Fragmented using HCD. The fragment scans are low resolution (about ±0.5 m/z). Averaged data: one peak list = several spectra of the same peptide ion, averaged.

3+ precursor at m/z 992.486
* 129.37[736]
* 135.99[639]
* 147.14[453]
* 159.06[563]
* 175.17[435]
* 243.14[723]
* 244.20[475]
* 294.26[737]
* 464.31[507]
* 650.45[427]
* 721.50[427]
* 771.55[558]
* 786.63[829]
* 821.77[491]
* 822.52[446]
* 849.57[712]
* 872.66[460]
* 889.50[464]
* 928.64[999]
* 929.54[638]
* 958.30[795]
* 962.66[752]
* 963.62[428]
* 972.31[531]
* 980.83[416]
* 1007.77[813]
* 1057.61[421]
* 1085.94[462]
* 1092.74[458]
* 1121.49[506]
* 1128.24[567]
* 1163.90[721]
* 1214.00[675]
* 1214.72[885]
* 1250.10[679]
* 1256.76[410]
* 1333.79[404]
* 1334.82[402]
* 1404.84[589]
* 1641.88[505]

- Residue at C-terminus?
  Lysine [K].

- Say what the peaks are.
  y1 at 147.14 | y2 at 294.26 | y4 at 464.31 | y5 at 650.45 | y6 at 721.50 | y8 at 849.57 | y9 at 962.66 | y13 at 1333.79 | y14 at 1404.84 | y15++ at 771.55 | y20++ at 1085.94 | y21++ at 1121.49 | y23++ at 1214.00 | y24++ at 1250.10 | b14++ at 786.63 | b15++ at 821.77 | b16++ at 872.66 | b18++ at 958.30 | b19++ at 1007.77 | b21++ at 1092.74 | b22++ at 1128.24 | b23++ at 1163.90 | b24++ at 1256.76 | imm W at 159.06 | y9 iso1 at 963.62 | y13 iso1 at 1334.82

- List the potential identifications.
  YGEQAGEATHNYLHATGNVLGAAWAVFK
Certainty: very strong
Other contenders: -

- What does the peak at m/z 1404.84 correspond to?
  That peak, m/z 1404.84, is y14: the last 14 residues (ATGNVLGAAWAVFK), charge 1+.

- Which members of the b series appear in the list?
  b14, b15, b16, b18, b19, b21, b22, b23 and b24.

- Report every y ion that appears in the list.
  y1, y2, y4, y5, y6, y8, y9, y13, y14, y15, y20, y21, y23 and y24.